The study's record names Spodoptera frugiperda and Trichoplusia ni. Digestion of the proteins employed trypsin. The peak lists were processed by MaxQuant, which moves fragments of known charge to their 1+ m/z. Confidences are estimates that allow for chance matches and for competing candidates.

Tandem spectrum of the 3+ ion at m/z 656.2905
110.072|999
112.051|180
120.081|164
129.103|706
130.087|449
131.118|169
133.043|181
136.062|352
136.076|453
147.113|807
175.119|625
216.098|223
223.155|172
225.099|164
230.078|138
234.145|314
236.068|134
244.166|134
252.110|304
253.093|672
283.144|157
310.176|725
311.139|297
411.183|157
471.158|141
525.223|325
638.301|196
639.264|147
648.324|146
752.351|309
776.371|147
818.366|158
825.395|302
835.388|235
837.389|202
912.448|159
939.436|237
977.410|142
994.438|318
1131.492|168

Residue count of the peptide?
The peptide is 15 residues long.

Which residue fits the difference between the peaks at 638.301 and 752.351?
Spacing 114.050 -> asparagine (N), residue mass 114.043.

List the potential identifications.
LC(+57.02)HNLNM(+15.99)ENC(+57.02)QNIYK
Match confidence: almost certain, 99%

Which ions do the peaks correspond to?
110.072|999 [immonium H]
112.051|180 [n/a]
120.081|164 [n/a]
129.103|706 [y1-H2O]
130.087|449 [y1-NH3]
131.118|169 [n/a]
133.043|181 [immonium C(cam)]
136.062|352 [n/a]
136.076|453 [immonium Y]
147.113|807 [y1]
175.119|625 [n/a]
216.098|223 [n/a]
223.155|172 [n/a]
225.099|164 [n/a]
230.078|138 [n/a]
234.145|314 [n/a]
236.068|134 [n/a]
244.166|134 [n/a]
252.110|304 [internal-HN]
253.093|672 [n/a]
283.144|157 [n/a]
310.176|725 [y2]
311.139|297 [n/a]
411.183|157 [b3]
471.158|141 [n/a]
525.223|325 [b4]
638.301|196 [b5]
639.264|147 [n/a]
648.324|146 [n/a]
752.351|309 [b6]
776.371|147 [n/a]
818.366|158 [n/a]
825.395|302 [y6]
835.388|235 [b7-CH4SO]
837.389|202 [n/a]
912.448|159 [n/a]
939.436|237 [y7]
977.410|142 [n/a]
994.438|318 [n/a]
1131.492|168 [n/a]

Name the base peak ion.
m/z 110.072 represents immonium H, namely the immonium ion of histidine.

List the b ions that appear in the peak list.
b3, b4, b5 and b6.

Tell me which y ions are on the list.
y1, y2, y6 and y7.

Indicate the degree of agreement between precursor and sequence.
Error +0.1 ppm vs. calculated m/z 656.2905.